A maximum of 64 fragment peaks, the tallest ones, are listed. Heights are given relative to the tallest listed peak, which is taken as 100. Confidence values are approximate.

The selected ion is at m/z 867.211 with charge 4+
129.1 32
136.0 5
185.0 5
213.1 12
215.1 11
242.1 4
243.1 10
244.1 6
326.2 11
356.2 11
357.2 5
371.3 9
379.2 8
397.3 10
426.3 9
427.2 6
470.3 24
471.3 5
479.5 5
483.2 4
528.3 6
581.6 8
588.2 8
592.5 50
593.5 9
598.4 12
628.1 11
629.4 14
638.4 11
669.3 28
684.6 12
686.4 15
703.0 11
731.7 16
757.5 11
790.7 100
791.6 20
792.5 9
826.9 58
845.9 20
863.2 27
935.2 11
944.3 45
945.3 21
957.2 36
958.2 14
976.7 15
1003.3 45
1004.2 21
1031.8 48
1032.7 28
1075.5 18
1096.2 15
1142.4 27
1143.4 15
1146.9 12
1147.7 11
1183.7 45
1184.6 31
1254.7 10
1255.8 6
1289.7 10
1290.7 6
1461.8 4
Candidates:
1. IEKVKPPPSPTTEGPSLQPDLAPEEAAGTQRPK [confident, 99%]
Formula: C152H249N41O51
Theoretical neutral mass: 3464.8151 Da
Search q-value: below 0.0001
Source protein: PALM2-AKAP2 fusion protein (Pakap, O54931)
Position in protein: 987-1019
Residues the ladder does not order: I1-E2, P6-S9, P10-T11, P15-Q18, P19-D20, P23-E24, E25-A26, Q30-K33
Peak identities:
ion	m/z
y4	528.3
y5	629.4
y6	686.4
y7	757.5
y7(2+)	379.2
y9(2+)	479.5
y11	1183.7
y11(2+)	592.5
y12	1254.7
y12(2+)	628.1
y13(2+)	684.6
y15(2+)	790.7
y19(2+)	1003.3
y20(2+)	1031.8
y21(2+)	1096.2
y22(2+)	1146.9
y28(3+)	957.2
b2	243.1
b3	371.3
b4	470.3
b5	598.4
b9	976.7
b11(2+)	588.2
b12(2+)	638.4
b13(2+)	703.0
b14	1461.8
b14(2+)	731.7
b18(2+)	944.3
b22(2+)	1142.4
y1-H2O	129.1
b18-H2O(2+)	935.2
a2	215.1
b4+i	471.3
y11+i	1184.6
y12+i	1255.8

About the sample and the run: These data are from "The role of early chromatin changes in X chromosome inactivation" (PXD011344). The sample was sourced from Mus musculus. Recorded for this sample: strain: TX1072 female embryonic stem cell line or derived clone; material: embryonic stem cell nuclear extract; extract: anti-FLAG immunoprecipitation, on-bead digest. The peptides come from proteins digested with trypsin. Peptides were fragmented with HCD and the spectra were recorded on Orbitrap Fusion. The fragment scans are low resolution (about ±0.5 m/z).